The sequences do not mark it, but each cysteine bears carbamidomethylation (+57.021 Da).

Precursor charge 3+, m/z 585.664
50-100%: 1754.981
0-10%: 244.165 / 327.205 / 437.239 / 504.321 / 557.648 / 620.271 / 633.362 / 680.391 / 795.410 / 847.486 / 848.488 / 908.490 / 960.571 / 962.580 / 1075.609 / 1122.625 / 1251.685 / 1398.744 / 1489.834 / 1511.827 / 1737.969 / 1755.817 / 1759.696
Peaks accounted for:
* 244.165 = y2 +PK
* 504.321 = y4 +FL
* 633.362 = y5 +E
* 847.486 = y6 +K(hib)
* 960.571 = y7 +L
* 1075.609 = y8 +D
* 1489.834 = y12
* 680.391 = b6
* 795.410 = b7 +D
* 908.490 = b8 +L
* 1122.625 = b9 +K(hib)
* 1251.685 = b10 +E
* 1398.744 = b11 +F
* 1511.827 = b12 +L
* 1754.981 = precursor
* 848.488 = y6 M+1
Sequences that fit:
* HKPGFLDLK(hib)EFLPK (prob. 90%)
Modifications: hydroxyisobutyrylation on K9 | Calculated monoisotopic mass: 1753.9767 Da | Intensity explained: 92% | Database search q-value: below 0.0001 | Protein match: Talin-2 (Tln2, Q71LX4) | Protein positions: 257-270 | Species: Mus musculus | Observed mass: 1753.970 Da | Order not fixed by the main ion series: H1-K2, P3-L6, P13-K14

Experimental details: The sample derives from Mus musculus. Sample details: material: kidney. The proteins were cleaved with trypsin. Data acquired on timsTOF Pro. The software merged each recognised isotope cluster into one peak at charge 1.